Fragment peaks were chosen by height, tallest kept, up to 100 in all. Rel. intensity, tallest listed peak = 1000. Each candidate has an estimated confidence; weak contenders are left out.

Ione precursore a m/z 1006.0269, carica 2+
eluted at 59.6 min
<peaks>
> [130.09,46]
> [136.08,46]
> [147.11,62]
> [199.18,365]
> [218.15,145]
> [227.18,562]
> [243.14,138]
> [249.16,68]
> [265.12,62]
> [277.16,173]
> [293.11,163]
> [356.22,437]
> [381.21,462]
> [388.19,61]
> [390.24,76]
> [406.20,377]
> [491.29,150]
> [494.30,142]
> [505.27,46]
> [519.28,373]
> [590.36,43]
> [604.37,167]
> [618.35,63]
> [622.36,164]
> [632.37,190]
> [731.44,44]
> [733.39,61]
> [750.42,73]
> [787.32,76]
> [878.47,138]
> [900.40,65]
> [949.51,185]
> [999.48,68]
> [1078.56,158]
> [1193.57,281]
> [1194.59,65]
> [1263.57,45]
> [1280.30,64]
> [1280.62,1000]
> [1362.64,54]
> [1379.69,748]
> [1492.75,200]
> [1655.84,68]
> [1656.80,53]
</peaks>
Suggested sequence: LLEYLVSDEAQQQIYAK - 99%
Monoisotopic mass: 2010.0310 Da
Mass error: +4.1 ppm
Intensity explained: 90%
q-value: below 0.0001
Protein match: Iron compound ABC transporter, periplasmic iron compound-binding protein, hypothetical (BruAb2_0530, Q578I6)
Protein positions: 272-288
Taxon: Brucella abortus
Residues whose order the peaks leave open: none
Fragment matches: 147.11: y1+, 218.15: y2+, 381.21: y3+, 494.30: y4+, 622.36: y5+, 750.42: y6+, 878.47: y7+, 949.51: y8+, 1078.56: y9+, 1193.57: y10+, 1280.62: y11+, 1379.69: y12+, 1655.84: y14+, 227.18: b2+, 356.22: b3+, 519.28: b4+, 632.37: b5+, 731.44: b6+, 130.09: y1-NH3+, 733.39: y6-NH3+, 1263.57: y11-NH3+, 1362.64: y12-NH3+, 199.18: a2+, 491.29: a4+, 604.37: a5+, 243.14: internal LE, 249.16: internal YL-CO, 265.12: internal EY-CO, 277.16: internal YL, 293.11: internal EY, 388.19: internal LEY-H2O, 406.20: internal LEY, 505.27: internal EYLV, 136.08: imm Y

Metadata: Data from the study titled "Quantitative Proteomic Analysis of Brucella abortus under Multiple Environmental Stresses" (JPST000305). The sample was prepared from Brucella abortus. Experimental condition: strain: 104-M; material: cells. enzyme=trypsin. Run on Q Exactive.